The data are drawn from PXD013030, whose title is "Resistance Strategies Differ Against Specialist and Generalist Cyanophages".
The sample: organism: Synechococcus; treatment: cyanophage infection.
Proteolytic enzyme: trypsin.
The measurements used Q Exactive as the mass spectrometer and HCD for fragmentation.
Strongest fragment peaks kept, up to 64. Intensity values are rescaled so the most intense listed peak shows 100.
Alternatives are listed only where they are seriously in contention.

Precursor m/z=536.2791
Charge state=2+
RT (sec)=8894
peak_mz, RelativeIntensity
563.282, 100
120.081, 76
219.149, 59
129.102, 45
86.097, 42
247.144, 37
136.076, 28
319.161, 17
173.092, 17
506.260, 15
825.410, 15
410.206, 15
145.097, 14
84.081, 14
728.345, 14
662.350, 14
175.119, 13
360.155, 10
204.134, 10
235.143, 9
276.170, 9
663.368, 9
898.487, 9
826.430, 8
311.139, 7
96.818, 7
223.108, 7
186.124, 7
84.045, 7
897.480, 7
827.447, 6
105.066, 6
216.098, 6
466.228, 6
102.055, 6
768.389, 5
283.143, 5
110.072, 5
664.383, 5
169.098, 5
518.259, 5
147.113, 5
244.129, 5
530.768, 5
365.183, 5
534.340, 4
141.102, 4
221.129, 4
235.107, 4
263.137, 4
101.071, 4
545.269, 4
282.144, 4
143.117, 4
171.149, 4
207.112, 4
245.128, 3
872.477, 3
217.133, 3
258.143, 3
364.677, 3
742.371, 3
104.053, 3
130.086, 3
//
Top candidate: VFYVPFD(cam)K (75%)
Neutral mass: 1070.544 Da
What each peak is:
147.11 → y1
319.16 → y2
466.23 → y3
563.28 → y4
282.14 → y4++
662.35 → y5
825.41 → y6
247.14 → b2
410.21 → b3
129.10 → y1-H2O
130.09 → y1-NH3
545.27 → y4-H2O
219.15 → a2
217.13 → internal PF-CO
235.14 → internal YV-CO
245.13 → internal PF
263.14 → internal YV
283.14 → internal FY-CO
311.14 → internal FY
84.08 → K-NH3 immonium
120.08 → F immonium
136.08 → Y immonium